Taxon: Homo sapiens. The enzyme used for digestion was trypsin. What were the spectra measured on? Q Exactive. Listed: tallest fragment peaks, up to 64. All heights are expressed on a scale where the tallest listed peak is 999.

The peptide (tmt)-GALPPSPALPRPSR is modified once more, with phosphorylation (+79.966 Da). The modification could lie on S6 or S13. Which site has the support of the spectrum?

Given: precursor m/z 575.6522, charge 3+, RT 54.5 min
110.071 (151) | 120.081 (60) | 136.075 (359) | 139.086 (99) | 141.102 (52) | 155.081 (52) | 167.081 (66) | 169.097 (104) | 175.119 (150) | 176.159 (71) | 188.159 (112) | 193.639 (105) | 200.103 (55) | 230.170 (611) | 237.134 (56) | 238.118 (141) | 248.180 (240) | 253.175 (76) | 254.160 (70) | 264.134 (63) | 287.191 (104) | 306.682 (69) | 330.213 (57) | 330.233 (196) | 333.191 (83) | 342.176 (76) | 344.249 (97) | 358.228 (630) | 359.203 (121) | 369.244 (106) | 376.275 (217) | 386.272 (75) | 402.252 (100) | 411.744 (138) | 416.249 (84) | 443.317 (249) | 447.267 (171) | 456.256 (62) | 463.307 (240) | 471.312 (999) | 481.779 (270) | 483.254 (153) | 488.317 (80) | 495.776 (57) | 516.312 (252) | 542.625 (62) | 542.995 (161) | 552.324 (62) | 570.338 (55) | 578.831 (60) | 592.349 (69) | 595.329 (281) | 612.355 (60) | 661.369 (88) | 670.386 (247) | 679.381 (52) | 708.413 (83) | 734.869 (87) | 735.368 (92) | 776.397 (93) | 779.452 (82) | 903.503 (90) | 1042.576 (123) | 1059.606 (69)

There is a fit between y5++ at 306.682, y3 at 359.203 and y8++ at 447.267 and S6, and none between y5++ at 306.682, y3 at 359.203 and y8++ at 447.267 and S13. S6 is the site: (tmt)-GALPPS(ph)PALPRPSR.

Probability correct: 0.99
What each peak is: 471.312 [b3], 358.228 [b2], 230.170 [tag ion], 595.329 [y5-NH3], 481.779 [y9-H3PO4++], 443.317 [a3], 330.233 [a2], 447.267 [y8++], 542.995 [prec-H3PO4+++], 175.119 [y1], 359.203 [y3], 169.097 [int PA], 287.191 [b1], 708.413 [y6-NH3], 779.452 [y7-NH3], 342.176 [y3-NH3], 254.160 [int PR], 306.682 [y5++], 1059.606 [y10-H3PO4], 612.355 [y5], 578.831 [y11-H3PO4++], 141.102 [int PA-CO]